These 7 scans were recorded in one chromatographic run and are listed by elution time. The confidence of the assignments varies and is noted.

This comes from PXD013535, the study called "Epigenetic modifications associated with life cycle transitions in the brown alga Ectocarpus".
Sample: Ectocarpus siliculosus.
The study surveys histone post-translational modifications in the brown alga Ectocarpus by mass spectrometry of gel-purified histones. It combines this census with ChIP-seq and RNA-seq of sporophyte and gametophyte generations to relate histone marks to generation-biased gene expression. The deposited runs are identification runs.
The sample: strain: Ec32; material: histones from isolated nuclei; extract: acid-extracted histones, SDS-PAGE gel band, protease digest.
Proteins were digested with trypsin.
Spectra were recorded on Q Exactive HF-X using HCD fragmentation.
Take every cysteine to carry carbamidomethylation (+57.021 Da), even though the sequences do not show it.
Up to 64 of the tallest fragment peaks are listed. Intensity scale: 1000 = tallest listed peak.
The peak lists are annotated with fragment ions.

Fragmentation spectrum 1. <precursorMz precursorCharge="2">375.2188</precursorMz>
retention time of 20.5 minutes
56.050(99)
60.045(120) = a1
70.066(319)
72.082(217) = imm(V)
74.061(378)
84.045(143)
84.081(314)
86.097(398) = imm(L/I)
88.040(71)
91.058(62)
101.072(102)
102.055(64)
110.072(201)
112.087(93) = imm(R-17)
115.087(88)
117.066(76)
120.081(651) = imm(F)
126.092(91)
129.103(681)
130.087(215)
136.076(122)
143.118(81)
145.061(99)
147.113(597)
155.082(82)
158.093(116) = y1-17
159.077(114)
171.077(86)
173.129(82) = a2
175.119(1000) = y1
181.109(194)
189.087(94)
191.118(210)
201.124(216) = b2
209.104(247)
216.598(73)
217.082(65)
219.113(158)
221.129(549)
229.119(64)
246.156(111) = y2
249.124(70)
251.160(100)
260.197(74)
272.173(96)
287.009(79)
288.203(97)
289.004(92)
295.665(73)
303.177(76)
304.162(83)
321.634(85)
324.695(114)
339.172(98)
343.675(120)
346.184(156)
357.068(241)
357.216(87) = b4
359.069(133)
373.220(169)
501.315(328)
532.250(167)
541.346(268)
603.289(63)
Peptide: SLGVFAR
Match confidence: uncertain, 50%
Could also be: anything else (uncertain, 50%)

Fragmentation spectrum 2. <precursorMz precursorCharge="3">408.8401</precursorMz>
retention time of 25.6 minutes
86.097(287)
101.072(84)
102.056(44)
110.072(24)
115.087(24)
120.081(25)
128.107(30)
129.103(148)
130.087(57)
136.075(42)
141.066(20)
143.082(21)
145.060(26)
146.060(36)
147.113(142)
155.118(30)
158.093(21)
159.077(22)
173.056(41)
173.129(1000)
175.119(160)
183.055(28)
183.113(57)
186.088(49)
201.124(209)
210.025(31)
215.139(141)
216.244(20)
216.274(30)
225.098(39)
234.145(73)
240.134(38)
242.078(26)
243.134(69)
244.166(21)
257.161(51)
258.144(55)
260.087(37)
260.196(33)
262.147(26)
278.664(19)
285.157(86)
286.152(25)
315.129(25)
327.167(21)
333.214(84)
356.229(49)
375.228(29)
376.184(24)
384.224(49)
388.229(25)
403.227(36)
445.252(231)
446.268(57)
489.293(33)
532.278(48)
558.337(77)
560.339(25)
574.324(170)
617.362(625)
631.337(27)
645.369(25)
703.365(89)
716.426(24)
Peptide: no peptide assigned
Several fragments fit a peptide of similar m/z: TVGAGVVSK, charge 2, m/z 409.24; its peaks: y1 147.113, b2 201.124, y2 234.145, b3 258.144, y3 333.214, y6 560.339, y7 617.362, y8 716.426

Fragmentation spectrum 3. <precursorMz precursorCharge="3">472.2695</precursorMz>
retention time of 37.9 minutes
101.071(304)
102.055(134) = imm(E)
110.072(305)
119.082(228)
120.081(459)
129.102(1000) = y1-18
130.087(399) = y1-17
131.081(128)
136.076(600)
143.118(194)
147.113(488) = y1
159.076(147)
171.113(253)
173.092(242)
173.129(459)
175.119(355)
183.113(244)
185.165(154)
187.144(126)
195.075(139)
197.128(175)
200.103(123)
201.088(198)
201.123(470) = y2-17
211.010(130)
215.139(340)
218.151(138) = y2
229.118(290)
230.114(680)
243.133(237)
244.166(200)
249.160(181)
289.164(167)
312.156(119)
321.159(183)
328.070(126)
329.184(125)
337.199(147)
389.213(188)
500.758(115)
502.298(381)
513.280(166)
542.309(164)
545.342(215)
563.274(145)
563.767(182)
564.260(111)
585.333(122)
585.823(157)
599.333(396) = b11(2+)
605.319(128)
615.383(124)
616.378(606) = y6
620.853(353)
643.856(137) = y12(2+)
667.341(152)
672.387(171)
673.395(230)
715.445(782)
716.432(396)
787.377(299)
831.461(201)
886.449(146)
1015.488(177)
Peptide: KEIDAELKGNVAK
Match confidence: uncertain, 60%
Could also be: anything else (uncertain, 40%)

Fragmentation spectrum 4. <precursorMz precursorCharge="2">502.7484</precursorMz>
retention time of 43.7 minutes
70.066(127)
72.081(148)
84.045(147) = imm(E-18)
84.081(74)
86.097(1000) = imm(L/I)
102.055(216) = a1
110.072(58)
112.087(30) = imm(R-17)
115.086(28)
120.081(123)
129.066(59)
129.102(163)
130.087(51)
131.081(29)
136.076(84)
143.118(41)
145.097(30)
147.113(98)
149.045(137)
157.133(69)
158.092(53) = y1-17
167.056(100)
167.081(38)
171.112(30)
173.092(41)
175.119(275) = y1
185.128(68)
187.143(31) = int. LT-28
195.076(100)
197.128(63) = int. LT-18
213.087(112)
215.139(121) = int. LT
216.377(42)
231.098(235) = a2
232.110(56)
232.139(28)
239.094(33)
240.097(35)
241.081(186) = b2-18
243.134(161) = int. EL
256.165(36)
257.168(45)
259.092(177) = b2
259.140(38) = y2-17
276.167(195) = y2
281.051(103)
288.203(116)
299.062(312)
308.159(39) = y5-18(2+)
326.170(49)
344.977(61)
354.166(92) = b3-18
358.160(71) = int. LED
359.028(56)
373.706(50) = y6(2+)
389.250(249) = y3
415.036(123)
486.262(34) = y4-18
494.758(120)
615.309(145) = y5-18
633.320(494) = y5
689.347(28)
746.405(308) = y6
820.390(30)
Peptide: EELEDLTR
Match confidence: favoured, 80%
Could also be: anything else (outside chance, 20%)

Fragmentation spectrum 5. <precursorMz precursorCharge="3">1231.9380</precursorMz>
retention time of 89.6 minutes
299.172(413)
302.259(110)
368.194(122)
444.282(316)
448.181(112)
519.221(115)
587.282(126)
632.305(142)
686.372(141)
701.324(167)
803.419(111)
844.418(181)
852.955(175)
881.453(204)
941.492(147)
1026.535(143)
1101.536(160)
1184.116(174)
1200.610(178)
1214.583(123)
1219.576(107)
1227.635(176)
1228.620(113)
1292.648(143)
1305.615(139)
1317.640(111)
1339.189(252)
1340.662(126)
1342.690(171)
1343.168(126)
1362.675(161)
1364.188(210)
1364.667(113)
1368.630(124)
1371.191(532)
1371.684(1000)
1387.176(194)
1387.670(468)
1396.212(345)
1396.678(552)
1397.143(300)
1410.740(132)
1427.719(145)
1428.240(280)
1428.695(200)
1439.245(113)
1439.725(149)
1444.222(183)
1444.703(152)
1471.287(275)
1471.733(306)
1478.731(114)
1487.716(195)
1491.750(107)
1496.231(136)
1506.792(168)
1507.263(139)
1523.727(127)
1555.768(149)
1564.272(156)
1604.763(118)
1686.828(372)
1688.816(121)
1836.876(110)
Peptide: not identified

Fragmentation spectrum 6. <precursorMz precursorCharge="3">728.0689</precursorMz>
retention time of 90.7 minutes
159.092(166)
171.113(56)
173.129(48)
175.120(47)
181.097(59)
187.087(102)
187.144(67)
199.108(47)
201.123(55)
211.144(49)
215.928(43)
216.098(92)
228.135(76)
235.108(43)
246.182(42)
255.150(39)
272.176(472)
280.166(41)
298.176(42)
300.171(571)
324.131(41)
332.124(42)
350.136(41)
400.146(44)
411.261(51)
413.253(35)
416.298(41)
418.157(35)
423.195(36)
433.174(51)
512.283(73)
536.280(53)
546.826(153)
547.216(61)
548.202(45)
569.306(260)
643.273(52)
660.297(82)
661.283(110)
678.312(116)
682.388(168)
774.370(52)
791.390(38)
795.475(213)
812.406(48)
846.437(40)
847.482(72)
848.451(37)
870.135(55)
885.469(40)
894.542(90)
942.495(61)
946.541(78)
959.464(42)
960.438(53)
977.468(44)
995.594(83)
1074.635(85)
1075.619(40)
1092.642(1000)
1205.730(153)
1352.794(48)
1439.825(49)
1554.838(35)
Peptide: no confident match

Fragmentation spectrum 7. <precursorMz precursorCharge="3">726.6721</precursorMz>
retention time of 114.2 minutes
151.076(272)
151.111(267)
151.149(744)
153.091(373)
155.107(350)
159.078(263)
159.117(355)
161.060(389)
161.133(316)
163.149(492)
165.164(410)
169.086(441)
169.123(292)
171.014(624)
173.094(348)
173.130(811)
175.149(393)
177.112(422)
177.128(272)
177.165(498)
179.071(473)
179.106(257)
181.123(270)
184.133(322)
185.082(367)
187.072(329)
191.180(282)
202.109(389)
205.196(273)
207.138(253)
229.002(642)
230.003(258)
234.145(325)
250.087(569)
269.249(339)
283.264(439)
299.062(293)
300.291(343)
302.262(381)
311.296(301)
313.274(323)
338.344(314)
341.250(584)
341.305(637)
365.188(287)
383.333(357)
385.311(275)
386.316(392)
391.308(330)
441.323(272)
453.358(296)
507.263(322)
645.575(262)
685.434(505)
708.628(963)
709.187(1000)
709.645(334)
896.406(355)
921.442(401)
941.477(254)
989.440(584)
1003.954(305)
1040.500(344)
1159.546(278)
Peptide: unknown